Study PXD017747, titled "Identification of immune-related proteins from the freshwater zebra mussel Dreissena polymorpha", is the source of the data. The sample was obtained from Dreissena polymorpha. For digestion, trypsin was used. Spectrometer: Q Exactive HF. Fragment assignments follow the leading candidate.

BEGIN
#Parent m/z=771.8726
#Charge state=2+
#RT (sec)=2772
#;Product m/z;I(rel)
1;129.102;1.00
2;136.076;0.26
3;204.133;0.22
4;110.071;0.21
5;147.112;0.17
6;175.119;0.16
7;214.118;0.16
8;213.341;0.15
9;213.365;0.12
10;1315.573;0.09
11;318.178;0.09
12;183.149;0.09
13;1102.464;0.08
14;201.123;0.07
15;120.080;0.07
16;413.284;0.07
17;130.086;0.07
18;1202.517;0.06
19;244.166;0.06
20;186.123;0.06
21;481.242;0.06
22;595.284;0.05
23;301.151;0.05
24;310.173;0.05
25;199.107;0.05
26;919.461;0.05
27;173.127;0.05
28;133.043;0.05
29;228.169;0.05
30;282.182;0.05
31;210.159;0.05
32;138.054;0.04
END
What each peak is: y1-H2O at 129.102, Y immonium at 136.076, y2 at 204.133, y1 at 147.112, y11 at 1315.573, y3 at 318.178, y9 at 1102.464, F immonium at 120.080, y1-NH3 at 130.086, y2-H2O at 186.123, y4 at 481.242, y5 at 595.284, y3-NH3 at 301.151, b2 at 228.169, b2-H2O at 210.159
Ranking:
1. KVNVDFNMNYNGK: very high, 99%
Error: +0.6 ppm
Share of listed intensity explained: 61%
Protein match: VWFD domain-containing protein (DPMN_105036, A0A9D4H8U5)
Residues: 171-183
Protein's organism: Dreissena polymorpha
Order not shown by the fragments: K1-V2, N3-V4, D5-M8